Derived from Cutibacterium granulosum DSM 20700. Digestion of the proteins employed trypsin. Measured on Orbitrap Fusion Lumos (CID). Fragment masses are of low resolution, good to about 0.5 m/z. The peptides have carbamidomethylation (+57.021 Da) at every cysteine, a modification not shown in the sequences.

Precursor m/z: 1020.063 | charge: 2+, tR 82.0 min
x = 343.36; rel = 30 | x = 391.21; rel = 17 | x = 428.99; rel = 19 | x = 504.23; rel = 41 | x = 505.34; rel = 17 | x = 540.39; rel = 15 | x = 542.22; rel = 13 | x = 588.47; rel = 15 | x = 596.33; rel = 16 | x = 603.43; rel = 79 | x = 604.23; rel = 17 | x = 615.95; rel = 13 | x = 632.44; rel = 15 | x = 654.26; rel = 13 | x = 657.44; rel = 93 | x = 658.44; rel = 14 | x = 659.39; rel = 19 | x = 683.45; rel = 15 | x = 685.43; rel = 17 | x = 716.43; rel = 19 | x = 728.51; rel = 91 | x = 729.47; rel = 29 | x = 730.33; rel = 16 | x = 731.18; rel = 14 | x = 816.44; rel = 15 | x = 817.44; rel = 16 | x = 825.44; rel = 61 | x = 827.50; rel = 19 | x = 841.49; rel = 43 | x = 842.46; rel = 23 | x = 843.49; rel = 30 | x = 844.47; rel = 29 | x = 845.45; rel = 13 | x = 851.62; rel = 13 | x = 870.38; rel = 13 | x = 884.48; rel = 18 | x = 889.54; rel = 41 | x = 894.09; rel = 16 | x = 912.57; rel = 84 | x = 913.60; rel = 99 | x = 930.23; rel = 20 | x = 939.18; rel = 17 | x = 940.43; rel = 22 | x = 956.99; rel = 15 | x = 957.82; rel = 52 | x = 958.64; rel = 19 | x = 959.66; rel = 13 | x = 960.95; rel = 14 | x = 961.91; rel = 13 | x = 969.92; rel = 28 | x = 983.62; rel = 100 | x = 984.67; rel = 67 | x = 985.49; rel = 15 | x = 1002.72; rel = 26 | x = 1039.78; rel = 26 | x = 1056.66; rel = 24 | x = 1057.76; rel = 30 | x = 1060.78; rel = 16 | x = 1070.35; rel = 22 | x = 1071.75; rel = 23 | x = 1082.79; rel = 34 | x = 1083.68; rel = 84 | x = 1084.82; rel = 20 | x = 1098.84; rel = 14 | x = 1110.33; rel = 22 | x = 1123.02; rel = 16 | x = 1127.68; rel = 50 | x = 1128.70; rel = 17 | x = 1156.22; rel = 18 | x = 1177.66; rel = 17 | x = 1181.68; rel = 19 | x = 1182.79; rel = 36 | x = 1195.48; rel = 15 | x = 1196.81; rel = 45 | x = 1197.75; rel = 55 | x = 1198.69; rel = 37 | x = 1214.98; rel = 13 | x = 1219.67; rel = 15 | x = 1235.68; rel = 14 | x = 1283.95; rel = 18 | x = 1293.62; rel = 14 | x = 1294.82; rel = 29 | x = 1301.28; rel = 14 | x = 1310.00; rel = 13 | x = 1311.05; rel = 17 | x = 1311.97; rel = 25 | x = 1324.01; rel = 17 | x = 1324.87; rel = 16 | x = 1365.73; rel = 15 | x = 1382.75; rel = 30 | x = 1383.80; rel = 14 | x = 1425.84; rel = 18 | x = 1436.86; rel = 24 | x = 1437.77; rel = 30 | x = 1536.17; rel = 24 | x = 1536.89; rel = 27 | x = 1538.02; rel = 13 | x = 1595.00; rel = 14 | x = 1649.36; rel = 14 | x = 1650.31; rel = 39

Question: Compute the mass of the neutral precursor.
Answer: M = (m/z − 1.00728) × 2 = 2038.111 Da.

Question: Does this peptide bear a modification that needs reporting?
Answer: Yes. Modification list: cyclisation to pyroglutamate on the N-terminus.

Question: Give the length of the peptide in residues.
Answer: 19 residues.

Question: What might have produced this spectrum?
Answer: (-17.03)-QVPFDLAASGLQLLVIDTR
P(correct): 85%
Could also be: (-17.03)-QVPFDLAASGLLQLVIDTR - 15%

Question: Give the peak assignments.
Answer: b9 at 912.57 | y5 at 603.43 | b8 at 825.44 | y8 at 957.82 | y10 at 1127.68 | y4 at 504.23 | b11 at 1082.79 | b14 at 1436.86 | y8 M+1 at 958.64 | y6 at 716.43 | y3 at 391.21 | y10 M+1 at 1128.70 | y4 M+1 at 505.34 | y5 M+1 at 604.23 | b6 at 683.45 | y11 at 1214.98

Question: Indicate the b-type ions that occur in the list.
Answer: b6, b8, b9, b11 and b14.

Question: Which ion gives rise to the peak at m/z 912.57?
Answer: The ion at m/z 912.57 is b9, corresponding to the first 9 residues (QVPFDLAAS), charge 1+.

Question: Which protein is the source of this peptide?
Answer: Galactokinase (H641_04738, U1EZ08), residues 234 to 252.

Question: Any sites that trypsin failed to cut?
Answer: Missed cleavages: none.